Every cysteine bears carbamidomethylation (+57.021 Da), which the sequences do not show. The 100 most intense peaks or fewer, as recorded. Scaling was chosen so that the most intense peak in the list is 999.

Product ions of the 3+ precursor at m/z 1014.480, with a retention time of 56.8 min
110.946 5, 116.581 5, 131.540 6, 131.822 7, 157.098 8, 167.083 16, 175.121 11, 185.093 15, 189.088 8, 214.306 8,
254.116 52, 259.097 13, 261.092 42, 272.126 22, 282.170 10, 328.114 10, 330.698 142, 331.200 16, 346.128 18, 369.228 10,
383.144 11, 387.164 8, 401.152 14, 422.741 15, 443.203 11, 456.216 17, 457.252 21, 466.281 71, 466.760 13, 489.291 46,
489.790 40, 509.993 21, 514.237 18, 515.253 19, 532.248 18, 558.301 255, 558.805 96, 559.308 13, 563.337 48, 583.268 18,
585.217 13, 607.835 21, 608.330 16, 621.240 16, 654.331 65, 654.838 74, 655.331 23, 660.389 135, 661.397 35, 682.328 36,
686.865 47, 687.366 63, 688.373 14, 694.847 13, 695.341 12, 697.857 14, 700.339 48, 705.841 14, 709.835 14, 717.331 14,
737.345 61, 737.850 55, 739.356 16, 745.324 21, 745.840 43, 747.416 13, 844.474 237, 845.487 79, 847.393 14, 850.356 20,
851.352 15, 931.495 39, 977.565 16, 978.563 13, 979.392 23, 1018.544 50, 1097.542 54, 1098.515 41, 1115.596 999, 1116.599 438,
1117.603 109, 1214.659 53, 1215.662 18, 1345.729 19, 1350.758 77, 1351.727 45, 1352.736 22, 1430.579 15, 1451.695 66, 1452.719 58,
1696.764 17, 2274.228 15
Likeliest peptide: EMASLSVETQSTSSEEMVPSSPSPPPPPR
Probability: 0.90
Modifications: none
Elemental formula: C127H205N33O49S2
Calculated monoisotopic mass: 3040.4005 Da
Source protein: Retinoic acid receptor gamma (RARG, P13631)
Species: Homo sapiens
Measured neutral mass: 3040.418 Da
Residues the ladder does not order: E1-M2, A3-L5, S6-E8, T9-M17
Ions assigned: y1 (175.121); y3 (369.228); y4 (466.281); y5 (563.337); y5++ (282.170); y6 (660.389); y6++ (330.698); y7 (747.416); y8 (844.474); y8++ (422.741); y10 (1018.544); y11 (1115.596); y11++ (558.301); y12 (1214.659); y12++ (607.835); b2 (261.092); b5 (532.248); b8 (847.393); y9-H2O++ (457.252); b4-H2O (401.152); b5-H2O (514.237); b7-H2O (700.339); int. PS-CO (157.098); int. PS-H2O (167.083); int. PS (185.093); int. ST (189.088); int. PSS-H2O (254.116); int. EE (259.097); int. PSS (272.126); int. SEE-H2O (328.114); int. SEE (346.128); int. PSSPS (456.216); y6++ M+1 (331.200); y11++ M+1 (558.805); y11++ M+2 (559.308); y6 M+1 (661.397); y11 M+1 (1116.599); y11 M+2 (1117.603); y12 M+1 (1215.662)

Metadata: Sample species: Homo sapiens. The sample was digested using trypsin. How were the ions fragmented? By HCD.